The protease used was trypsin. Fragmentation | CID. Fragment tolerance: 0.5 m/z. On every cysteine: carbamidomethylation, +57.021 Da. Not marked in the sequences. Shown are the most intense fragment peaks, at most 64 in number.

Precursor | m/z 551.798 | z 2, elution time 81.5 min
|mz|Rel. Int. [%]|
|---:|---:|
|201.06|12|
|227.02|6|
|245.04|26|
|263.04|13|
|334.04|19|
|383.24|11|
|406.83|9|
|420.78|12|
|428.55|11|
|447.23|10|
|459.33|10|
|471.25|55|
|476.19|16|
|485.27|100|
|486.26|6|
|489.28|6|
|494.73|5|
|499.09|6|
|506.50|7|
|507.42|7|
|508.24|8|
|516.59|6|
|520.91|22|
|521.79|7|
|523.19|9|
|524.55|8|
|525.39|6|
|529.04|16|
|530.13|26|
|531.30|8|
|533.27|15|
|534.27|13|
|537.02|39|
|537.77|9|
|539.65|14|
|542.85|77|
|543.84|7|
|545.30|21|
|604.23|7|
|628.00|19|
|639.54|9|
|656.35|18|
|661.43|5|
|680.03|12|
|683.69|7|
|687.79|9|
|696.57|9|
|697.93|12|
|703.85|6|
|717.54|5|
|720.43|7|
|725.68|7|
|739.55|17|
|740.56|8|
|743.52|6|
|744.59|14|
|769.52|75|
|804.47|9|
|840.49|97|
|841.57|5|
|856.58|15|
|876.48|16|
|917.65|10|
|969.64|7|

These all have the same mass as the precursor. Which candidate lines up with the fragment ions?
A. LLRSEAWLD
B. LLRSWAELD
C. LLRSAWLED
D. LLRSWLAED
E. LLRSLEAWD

D, i.e. LLRSWLAED. In terms of matched b and y ions, the counts are 8 for A, 10 for B, 9 for C, 13 for D and 6 for E.

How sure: high
Ion assignments: 485.27 b8^2 | 840.49 b7 | 542.85 prec-H2O^2 | 769.52 b6 | 245.04 y2-H2O | 334.04 y3 | 656.35 b5 | 876.48 y7 | 263.04 y2 | 420.78 b7^2 | 383.24 b3 | 447.23 y4 | 969.64 b8 | 720.43 y6 | 841.57 b7+i